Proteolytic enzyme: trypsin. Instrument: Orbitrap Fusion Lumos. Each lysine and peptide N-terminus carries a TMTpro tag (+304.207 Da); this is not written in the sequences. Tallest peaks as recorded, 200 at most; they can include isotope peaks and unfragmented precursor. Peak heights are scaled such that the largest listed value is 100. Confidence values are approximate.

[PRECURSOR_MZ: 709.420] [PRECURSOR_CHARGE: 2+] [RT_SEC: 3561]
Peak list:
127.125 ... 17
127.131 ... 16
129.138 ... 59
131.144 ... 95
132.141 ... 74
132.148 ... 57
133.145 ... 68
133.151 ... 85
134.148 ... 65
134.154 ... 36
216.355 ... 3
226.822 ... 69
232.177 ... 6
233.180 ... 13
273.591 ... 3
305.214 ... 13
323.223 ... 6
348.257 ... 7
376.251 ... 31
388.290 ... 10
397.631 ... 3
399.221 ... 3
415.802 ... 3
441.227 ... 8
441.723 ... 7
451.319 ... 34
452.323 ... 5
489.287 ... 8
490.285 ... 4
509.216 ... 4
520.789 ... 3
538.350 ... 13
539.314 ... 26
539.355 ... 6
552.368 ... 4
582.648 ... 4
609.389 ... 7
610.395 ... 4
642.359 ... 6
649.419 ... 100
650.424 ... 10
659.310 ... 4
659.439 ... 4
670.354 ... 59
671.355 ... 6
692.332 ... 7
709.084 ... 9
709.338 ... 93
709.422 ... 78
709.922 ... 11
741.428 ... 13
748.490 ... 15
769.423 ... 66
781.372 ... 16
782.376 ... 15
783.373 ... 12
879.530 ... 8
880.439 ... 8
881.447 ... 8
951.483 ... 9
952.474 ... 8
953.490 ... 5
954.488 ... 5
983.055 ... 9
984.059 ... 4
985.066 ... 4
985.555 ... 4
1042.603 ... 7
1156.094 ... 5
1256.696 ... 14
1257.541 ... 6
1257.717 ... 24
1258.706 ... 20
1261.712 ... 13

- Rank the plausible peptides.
  AYMVPTK
Certainty: 0.99

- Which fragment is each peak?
  reporter 127.125
reporter 127.131
reporter 129.138
reporter 131.144
reporter 132.141
reporter 132.148
reporter 133.145
reporter 133.151
reporter 134.148
reporter 134.154
cleaved tag 305.214
a1 348.257
b1 376.251
y1 451.319
y1 13C 452.323
b2 539.314
y2 552.368
a3 642.359
y3 649.419
y3 13C 650.424
b3 670.354
b3 13C 671.355
prec 2+ 709.422
prec 2+ 13C 709.922
a4 741.428
y4 748.490
b4 769.423
y5 879.530

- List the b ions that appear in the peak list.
  b1, b2, b3 and b4.

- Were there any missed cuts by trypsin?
  Zero.